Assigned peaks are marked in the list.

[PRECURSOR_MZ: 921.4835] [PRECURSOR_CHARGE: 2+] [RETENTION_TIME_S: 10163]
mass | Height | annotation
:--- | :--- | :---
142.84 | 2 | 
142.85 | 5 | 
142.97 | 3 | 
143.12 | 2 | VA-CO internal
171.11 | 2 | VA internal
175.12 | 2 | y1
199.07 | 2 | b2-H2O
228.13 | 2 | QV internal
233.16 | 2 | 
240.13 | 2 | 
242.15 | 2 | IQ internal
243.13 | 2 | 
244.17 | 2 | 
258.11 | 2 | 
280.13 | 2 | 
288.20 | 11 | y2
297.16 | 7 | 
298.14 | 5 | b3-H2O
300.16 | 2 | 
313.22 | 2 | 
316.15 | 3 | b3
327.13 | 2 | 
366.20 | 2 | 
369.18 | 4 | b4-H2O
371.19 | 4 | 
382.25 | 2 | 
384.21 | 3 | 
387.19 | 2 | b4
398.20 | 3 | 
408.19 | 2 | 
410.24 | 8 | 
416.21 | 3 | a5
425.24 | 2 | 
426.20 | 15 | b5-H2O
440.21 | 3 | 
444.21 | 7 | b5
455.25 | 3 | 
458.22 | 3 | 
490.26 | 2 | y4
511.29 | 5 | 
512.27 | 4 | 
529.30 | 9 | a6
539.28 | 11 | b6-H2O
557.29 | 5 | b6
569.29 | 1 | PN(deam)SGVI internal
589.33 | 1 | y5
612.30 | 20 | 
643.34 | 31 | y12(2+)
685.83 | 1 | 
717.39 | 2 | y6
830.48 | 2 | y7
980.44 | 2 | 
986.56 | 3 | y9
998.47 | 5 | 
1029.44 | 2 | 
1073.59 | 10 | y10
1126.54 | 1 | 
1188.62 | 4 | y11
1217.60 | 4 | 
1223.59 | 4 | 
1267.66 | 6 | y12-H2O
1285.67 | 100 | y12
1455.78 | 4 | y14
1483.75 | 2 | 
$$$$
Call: ESVAGIPN(deam)SGVIQVSDLR
Est. probability: 99%
Elemental formula: C78H132N22O29; Precursor mass error: -0.3 ppm; Backbone bonds with an ion: 13 of 17; Stretches of unproven order: E1-V3, G10-V11, S15-D16

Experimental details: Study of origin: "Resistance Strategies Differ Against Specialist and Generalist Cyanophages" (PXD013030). Enzyme used for proteolysis: trypsin. Instrument = Q Exactive; fragmentation = HCD.